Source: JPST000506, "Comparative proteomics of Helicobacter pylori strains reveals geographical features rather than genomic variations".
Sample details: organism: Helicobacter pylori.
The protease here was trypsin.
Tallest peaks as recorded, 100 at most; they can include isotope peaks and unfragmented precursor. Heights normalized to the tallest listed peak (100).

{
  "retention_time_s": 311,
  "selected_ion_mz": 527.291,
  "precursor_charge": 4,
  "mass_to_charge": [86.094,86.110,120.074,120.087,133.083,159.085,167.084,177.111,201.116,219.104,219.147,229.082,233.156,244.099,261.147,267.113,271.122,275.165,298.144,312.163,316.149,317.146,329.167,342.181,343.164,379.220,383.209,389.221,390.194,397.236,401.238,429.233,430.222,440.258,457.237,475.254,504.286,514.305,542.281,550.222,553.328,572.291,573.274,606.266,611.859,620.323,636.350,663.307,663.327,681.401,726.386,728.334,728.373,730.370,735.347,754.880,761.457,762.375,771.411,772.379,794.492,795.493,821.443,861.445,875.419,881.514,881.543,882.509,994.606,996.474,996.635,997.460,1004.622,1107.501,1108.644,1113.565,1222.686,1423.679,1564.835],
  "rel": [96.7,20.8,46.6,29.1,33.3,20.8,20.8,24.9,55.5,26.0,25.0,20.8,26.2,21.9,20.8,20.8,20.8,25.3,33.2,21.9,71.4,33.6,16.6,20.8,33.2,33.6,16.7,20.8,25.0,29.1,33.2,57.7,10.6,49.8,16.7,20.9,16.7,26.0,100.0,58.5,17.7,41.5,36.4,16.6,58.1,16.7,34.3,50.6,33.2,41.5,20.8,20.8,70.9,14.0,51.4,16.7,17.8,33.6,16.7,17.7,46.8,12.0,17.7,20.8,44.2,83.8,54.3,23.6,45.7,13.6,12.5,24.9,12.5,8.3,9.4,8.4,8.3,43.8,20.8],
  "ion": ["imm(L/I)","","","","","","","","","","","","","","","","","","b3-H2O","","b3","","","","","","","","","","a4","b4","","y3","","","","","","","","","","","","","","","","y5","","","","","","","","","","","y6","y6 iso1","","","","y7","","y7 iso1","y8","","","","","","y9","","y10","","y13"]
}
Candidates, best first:
1. ISDILNDINNISLQLH[Carbamidomethyl]VK - uncertain, 60%
2. ISDILNDINNISLQLHVK[Carbamidomethyl] - outside chance, 10%
Neutral mass: 2105.135 Da